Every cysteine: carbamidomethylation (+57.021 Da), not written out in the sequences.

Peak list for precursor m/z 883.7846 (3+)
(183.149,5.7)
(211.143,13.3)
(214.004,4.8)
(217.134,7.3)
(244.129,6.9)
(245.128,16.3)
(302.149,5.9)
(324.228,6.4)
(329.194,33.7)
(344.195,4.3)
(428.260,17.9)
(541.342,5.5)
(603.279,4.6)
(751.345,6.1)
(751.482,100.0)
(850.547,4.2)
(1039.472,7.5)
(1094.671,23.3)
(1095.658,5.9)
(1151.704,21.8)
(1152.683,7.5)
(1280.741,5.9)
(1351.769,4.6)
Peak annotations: y3 at 329.194; y4 at 428.260; y5 at 541.342; y7 at 751.482; y8 at 850.547; y10 at 1094.671; y11 at 1151.704; y12 at 1280.741; y13 at 1351.769; b3 at 244.129; b10 at 1039.472; b6-H2O at 603.279; int(PL-CO) at 183.149; int(PL) at 211.143; int(PF-CO) at 217.134; int(PF) at 245.128; int(GPF) at 302.149; int(PLI) at 324.228; int(PFV) at 344.195
Match: TAAFTEFAEAMQAEGPFVPLIVPGR 0.90
Calculated mass: 2648.3309 Da
Precursor mass error: +0.4 ppm
Matched intensity: 92%

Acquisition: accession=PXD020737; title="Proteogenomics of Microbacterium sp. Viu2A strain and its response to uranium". Species: Microbacterium sp. The sample: strain: Viu2A. Protease for the digest: trypsin. MS used: Q Exactive HF.